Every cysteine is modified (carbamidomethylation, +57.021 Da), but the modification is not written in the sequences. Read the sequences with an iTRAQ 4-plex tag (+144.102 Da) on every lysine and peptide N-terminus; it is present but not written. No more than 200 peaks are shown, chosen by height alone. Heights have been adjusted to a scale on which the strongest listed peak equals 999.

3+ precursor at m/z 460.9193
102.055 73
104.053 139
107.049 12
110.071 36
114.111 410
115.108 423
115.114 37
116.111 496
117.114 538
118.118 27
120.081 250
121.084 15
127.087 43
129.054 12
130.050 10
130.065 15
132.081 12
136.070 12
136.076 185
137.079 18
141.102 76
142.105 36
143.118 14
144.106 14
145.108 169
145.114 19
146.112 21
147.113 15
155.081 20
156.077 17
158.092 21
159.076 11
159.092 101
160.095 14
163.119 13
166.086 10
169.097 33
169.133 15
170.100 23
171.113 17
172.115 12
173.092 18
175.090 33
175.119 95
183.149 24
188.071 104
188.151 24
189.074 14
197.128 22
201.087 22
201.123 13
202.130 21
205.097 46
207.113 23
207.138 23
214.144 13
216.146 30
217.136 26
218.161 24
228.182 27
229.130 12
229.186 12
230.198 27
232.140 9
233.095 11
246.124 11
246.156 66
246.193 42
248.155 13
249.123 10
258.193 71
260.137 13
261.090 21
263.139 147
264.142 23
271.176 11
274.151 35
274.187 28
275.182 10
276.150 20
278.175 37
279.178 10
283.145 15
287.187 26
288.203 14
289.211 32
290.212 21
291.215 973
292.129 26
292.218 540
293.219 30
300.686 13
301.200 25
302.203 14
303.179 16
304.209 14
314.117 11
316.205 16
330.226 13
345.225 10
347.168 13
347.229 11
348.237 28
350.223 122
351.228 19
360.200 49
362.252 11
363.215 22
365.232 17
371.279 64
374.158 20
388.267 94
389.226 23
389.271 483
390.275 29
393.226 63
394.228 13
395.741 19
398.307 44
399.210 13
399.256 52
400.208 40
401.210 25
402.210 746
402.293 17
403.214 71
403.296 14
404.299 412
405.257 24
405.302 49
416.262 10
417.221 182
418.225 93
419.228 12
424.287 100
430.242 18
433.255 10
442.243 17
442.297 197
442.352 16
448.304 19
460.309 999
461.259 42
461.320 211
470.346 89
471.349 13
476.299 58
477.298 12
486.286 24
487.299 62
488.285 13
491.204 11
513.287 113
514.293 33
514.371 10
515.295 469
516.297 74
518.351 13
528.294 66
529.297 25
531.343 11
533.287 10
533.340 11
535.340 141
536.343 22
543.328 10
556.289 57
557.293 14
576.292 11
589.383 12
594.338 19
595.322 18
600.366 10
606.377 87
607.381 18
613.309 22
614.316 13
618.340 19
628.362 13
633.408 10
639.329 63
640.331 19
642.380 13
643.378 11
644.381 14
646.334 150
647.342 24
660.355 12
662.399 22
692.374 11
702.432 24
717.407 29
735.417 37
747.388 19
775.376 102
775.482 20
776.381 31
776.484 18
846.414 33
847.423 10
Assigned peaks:
291.215 y1
404.299 y2
535.340 y3
606.377 y4
735.417 y5
216.146 b1
287.187 b2
402.210 b3
515.295 b4
646.334 b5
775.376 b6
846.414 b7
274.187 y1-NH3
717.407 y5-H2O
188.151 a1
487.299 a4
618.340 a5
173.092 int(EA-CO)
201.087 int(EA)
233.095 int(ME-CO)
261.090 int(ME)
102.055 immonium E
104.053 immonium M
145.108 intact tag
114.111 tag reporter
115.108 tag reporter
115.114 tag reporter
116.111 tag reporter
117.114 tag reporter
118.118 tag reporter+i
146.112 intact tag+i
403.214 b3+i
405.302 y2+i
516.297 b4+i
536.343 y3+i
607.381 y4+i
647.342 b5+i
776.381 b6+i
847.423 b7+i
Best match: AADIMEAMLK, 0.99
Elemental formula: C54[13C]6H105N13[15N]2O17S2; Monoisotopic mass: 1379.7396 Da; Precursor error: -2.6 ppm; Precursor neutral mass: 1379.736 Da

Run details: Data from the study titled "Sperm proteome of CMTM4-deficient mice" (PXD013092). organism=Mus musculus. Experimental condition: material: sperm; itraq mix: Cmtm4 knockout and wild type. Protease used: trypsin. The instrument in this experiment was Q Exactive.